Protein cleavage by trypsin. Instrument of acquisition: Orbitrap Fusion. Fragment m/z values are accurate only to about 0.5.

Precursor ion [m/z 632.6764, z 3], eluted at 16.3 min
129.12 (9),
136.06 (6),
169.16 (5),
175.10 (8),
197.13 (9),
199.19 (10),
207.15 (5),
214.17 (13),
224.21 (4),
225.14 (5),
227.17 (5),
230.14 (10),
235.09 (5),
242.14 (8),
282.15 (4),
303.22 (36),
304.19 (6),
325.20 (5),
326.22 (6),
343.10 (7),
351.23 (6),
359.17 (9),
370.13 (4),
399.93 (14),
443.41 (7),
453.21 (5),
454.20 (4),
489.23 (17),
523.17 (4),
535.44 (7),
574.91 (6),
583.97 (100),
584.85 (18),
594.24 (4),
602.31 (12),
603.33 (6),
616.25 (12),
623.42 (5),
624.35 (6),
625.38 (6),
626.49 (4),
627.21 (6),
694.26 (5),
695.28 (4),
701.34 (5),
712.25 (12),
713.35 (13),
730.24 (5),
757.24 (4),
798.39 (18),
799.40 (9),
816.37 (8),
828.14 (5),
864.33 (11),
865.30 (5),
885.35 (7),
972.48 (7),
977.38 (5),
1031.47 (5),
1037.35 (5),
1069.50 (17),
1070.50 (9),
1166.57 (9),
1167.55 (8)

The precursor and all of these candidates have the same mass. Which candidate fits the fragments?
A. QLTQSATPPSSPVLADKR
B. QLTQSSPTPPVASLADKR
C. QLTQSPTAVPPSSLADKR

The answer is A.

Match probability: 0.99
Fragment annotation: y1 (175.10); y2 (303.22); y4 (489.23); y5 (602.31); y6 (701.34); y7 (798.39); y7 2+ (399.93); y9 (972.48); y10 (1069.50); y10 2+ (535.44); y11 (1166.57); y11 2+ (583.97); y16 2+ (828.14); b2 (242.14); b3 (343.10); b7 (730.24); b2-NH3 (225.14); b3-NH3 (326.22); b4-H2O (453.21); b7-H2O (712.25); a2 (214.17); y14 2+ or b7-NH3 (713.35); y5 isotope (603.33); y10 isotope (1070.50); y11 isotope (1167.55)